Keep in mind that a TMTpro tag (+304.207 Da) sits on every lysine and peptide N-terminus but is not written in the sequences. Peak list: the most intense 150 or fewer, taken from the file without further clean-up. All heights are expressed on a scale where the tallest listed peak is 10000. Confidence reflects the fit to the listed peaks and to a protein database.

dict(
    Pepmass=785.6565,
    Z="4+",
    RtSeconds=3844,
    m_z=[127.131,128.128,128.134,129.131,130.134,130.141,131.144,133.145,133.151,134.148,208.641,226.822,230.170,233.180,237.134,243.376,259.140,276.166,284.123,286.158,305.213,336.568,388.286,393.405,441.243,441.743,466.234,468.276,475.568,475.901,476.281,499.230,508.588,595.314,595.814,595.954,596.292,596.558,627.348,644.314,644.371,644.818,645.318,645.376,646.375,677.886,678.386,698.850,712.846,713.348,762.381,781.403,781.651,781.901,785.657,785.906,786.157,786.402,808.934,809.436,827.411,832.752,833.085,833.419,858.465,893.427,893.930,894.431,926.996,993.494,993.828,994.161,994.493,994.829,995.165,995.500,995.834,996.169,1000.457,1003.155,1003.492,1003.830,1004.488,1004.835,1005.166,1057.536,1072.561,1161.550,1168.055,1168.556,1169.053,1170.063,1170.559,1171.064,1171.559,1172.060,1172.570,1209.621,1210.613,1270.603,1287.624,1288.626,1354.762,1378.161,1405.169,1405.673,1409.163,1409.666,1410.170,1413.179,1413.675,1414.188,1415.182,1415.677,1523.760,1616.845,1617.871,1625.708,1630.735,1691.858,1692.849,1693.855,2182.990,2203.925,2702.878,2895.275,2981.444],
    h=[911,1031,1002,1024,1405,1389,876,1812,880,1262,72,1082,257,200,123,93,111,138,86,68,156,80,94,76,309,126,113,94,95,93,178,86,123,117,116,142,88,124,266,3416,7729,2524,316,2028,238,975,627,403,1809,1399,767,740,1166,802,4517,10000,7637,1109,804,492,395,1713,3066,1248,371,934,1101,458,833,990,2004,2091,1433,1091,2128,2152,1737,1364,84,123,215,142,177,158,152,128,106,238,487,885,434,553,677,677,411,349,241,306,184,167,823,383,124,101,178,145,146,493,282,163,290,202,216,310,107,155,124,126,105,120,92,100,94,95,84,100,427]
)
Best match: YRQEFSGDHVFDYKDPASLTR [0.90]
Elemental formula: C129[13C]14H213N33[15N]4O42
Precursor error: -1.6 ppm
Matched intensity: 72%
Cleavages seen: 9 of 20
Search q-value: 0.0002
Species: Bdellovibrio bacteriovorus
Neutral mass: 3138.597 Da
Residues the ladder does not order: R2-E4, F5-D8, F11-D12, Y13-D15, P16-A17, S18-L19, T20-R21
Assignments:
785.91  precursor++++ M+1
644.37  y6
786.16  precursor++++ M+2
785.66  precursor++++
644.31  b8++
833.09  b15+++ M+1
644.82  b8++ M+1
645.38  y6 M+1
133.15  reporter
712.85  b9++
832.75  b15+++
130.13  reporter
713.35  b9++ M+1
130.14  reporter
134.15  reporter
833.42  b15+++ M+2
781.65  precursor-NH3++++ M+1
786.40  precursor++++ M+3
893.93  b12++ M+1
128.13  reporter
129.13  reporter
128.13  reporter
677.89  y9++
893.43  b12++
127.13  reporter
133.15  reporter
131.14  reporter
927.00  y13++
1287.62  b8
808.93  y11++
781.90  precursor-NH3++++ M+2
762.38  b10++
781.40  precursor-NH3++++
678.39  y9++ M+1
809.44  y11++ M+1
894.43  b12++ M+2
1288.63  b8 M+1
858.47  y12++
645.32  b8++ M+2
441.24  b4++
627.35  y6-NH3
646.38  y6 M+2
476.28  y4
1270.60  b8-NH3
305.21  intact tag
1616.85  y11
595.95  b12+++
276.17  y2
441.74  b4++ M+1
1354.76  y9
508.59  b10+++
237.13  int HV
259.14  y2-NH3
1523.76  b10
475.57  b9+++
468.28  b1
475.90  b9+++ M+1
596.29  b12+++ M+1
284.12  int DPA
499.23  int DHVF

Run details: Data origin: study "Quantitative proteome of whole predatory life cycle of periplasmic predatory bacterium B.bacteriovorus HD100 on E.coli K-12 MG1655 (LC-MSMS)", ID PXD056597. Organism: Bdellovibrio bacteriovorus HD100. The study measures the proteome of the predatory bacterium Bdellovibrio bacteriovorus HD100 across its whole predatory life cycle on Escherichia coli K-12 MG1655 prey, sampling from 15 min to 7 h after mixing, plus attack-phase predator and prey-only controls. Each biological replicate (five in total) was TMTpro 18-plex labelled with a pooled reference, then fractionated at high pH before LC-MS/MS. Experimental condition: strain: HD100 and K-12 MG1655; material: cell pellet; genotype: wild type; medium: Ca/HEPES buffer. Digested with trypsin. MS/MS acquired on Orbitrap Fusion Lumos.